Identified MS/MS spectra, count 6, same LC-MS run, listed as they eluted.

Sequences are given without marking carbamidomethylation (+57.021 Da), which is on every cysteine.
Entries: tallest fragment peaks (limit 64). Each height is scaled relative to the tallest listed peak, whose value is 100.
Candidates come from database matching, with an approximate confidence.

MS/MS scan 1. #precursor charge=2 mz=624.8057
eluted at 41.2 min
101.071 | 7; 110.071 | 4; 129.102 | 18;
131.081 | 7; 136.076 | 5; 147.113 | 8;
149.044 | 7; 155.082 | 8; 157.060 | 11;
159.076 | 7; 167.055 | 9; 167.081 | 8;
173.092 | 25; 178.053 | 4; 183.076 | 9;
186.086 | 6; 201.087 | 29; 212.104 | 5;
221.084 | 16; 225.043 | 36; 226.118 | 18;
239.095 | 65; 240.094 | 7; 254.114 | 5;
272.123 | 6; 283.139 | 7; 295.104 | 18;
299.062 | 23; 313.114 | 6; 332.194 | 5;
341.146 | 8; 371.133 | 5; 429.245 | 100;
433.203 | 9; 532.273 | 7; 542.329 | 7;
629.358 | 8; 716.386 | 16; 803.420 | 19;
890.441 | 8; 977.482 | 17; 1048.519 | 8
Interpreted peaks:
429.25  y5
201.09  b2
173.09  a2
803.42  y9
129.10  y1-H2O
977.48  y11
716.39  y8
183.08  b2-H2O
629.36  y7
1048.52  y12
341.15  b4-H2O
155.08  PG internal
147.11  y1
890.44  y10
159.08  AS internal
131.08  AS-CO internal
283.14  PGGA internal
542.33  y6
186.09  GGA internal
272.12  b3
254.11  b3-H2O
212.10  PGG internal
332.19  y4
Best candidate: EAASSSSSLPGGAK 99%
Error: -2.0 ppm
Bonds covered: 10 of 13
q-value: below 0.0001

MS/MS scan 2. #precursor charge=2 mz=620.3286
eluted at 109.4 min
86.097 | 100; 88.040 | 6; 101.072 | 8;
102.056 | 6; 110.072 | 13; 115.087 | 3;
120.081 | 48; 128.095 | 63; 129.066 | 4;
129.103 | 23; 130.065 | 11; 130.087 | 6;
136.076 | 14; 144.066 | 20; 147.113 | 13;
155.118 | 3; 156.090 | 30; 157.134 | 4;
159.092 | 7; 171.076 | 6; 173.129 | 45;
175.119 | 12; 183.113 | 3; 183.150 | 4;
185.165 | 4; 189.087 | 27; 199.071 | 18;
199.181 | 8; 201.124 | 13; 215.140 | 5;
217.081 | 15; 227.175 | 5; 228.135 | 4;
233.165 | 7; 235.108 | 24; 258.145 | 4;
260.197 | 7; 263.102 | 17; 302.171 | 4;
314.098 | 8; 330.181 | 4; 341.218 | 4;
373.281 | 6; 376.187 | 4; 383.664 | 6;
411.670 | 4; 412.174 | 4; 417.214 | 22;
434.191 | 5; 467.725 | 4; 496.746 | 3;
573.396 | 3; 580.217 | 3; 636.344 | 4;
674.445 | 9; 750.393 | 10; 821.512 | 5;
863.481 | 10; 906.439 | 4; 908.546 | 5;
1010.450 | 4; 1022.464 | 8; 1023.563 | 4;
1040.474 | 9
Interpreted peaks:
86.10  Imm-L/I
120.08  Imm-F
189.09  a2
129.10  y1-H2O
199.07  b2-H2O
217.08  b2
147.11  y1
674.45  y6
314.10  b3-H2O
260.20  y2
88.04  a1
130.09  y1-NH3
373.28  y3
821.51  y7
908.55  y8
302.17  TSL internal
1023.56  y9
573.40  y5
Best candidate: DTDSFTSLLLK 99%
Error: +2.6 ppm
Bonds covered: 8 of 10
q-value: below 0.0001

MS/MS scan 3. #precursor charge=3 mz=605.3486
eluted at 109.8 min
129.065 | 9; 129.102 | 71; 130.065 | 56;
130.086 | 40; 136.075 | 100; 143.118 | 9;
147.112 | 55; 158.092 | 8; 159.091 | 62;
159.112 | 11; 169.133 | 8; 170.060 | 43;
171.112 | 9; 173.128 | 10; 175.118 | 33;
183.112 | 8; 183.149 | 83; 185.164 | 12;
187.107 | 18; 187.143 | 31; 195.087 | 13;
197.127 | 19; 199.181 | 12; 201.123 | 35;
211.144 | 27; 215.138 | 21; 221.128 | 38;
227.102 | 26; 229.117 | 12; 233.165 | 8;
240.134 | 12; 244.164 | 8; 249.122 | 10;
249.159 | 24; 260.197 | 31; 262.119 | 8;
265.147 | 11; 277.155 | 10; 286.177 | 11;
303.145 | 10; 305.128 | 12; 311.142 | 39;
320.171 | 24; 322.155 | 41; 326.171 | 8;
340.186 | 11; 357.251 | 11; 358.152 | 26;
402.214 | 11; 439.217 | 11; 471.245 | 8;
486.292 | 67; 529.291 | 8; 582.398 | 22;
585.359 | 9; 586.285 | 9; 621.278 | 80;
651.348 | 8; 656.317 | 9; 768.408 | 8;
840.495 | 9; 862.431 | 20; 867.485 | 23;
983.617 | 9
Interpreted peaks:
136.08  Imm-Y
621.28  b5
129.10  y1-H2O
486.29  y4
147.11  y1
130.09  y1-NH3
311.14  b5++
260.20  y2
320.17  b2
229.12  b4-NH3++
286.18  SVV internal
340.19  PEL internal
303.15  b2-NH3
983.62  y9
585.36  y5
326.17  VPE internal
Best candidate: YRPGM(+15.99)PILSVVVPELK 90%
Error: +3.7 ppm
Bonds covered: 7 of 15
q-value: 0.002

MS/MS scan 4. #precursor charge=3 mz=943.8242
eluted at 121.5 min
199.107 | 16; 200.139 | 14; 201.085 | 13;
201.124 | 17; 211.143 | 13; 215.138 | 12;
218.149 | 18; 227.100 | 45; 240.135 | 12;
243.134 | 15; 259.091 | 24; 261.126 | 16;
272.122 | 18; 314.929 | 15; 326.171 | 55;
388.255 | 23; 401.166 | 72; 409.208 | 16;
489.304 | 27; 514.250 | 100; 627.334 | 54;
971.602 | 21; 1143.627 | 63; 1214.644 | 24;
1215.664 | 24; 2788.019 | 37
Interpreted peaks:
514.25  b5
401.17  b4
1143.63  y11
326.17  PEV internal
627.33  b6
227.10  EP internal
489.30  y5
259.09  EE internal
388.26  y4
971.60  y9
218.15  y2
272.12  b3
201.12  y2-NH3
199.11  EP-CO internal
243.13  EI internal
200.14  y2-H2O
201.09  AE internal
215.14  IT internal
Best candidate: AAEEIIFGEPEVTTGAAGDLQQITGLAK 90%
Error: +2.3 ppm
Bonds covered: 9 of 27
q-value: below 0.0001

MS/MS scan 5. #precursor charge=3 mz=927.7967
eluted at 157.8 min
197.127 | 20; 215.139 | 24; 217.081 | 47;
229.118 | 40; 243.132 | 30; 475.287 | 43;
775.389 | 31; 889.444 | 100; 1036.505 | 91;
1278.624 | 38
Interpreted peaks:
889.44  y8
1036.51  y9
217.08  b2
475.29  y4
229.12  DL internal
1278.62  y11
775.39  y7
243.13  EL internal
215.14  LT internal
197.13  LT-H2O internal
Best candidate: TDEEATTDLTTLLVELFNNDASLQK 90%
Error: +2.8 ppm
Bonds covered: 6 of 24
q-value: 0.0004

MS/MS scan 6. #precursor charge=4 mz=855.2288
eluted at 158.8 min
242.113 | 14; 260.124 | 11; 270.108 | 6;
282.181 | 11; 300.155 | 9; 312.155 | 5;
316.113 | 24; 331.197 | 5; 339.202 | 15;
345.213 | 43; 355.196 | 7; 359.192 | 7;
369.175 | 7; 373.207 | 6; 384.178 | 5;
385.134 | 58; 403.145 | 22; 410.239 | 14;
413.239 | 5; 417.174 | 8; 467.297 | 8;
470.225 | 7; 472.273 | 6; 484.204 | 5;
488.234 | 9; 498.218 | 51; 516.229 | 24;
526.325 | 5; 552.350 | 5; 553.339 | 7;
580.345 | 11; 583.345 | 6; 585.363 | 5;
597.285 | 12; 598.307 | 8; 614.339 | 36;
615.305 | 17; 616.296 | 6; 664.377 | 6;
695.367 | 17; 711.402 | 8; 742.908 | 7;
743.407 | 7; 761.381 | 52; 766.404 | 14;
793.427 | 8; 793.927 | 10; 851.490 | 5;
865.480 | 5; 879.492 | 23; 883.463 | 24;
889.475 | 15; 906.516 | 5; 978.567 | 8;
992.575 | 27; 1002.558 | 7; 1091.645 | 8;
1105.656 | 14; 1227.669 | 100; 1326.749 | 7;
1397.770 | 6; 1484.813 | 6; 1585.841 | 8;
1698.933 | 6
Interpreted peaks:
1227.67  y11
385.13  b4-H2O
761.38  y7
498.22  b5-H2O
345.21  y3
614.34  y11++
516.23  b5
316.11  b3
403.15  b4
889.48  y8
339.20  PQI internal
242.11  TSA-H2O internal
410.24  PAIQ internal
597.29  b6-H2O
282.18  PAI internal
580.35  PAIQGI internal
260.12  TSA internal
793.93  y15++ isotope
488.23  a5
300.16  IDA internal
467.30  PQIK internal
793.43  y15++
1585.84  y15
417.17  PGFD internal
1326.75  y12
355.20  SAVP internal
359.19  TSAV internal
1002.56  y9
743.41  y14++ isotope
742.91  y14++
1698.93  y16
373.21  LTSA internal
1397.77  y13
1484.81  y14
413.24  IDAL internal
906.52  y17++
Best candidate: DAESIVPAIQGIDALIILTSAVPQIKPGFDPTK 90%
Error: +1.6 ppm
Bonds covered: 14 of 32
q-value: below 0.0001

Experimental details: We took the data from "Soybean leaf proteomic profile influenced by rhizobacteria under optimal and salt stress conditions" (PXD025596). Species of origin: Glycine max. Soybean seeds were inoculated with the rhizobacteria Rhizobium sp. SL42, Hydrogenophaga sp. SL48, or both, with or without Bradyrhizobium japonicum, and grown under optimal or 150 mM NaCl conditions. Leaf proteomes were compared between inoculated and control plants to study growth promotion and salt stress responses. Experimental condition: material: leaf; setting: growth chamber, vermiculite; time: 28 days after planting. Proteins were digested with trypsin. The instrument in this experiment was Q Exactive HF.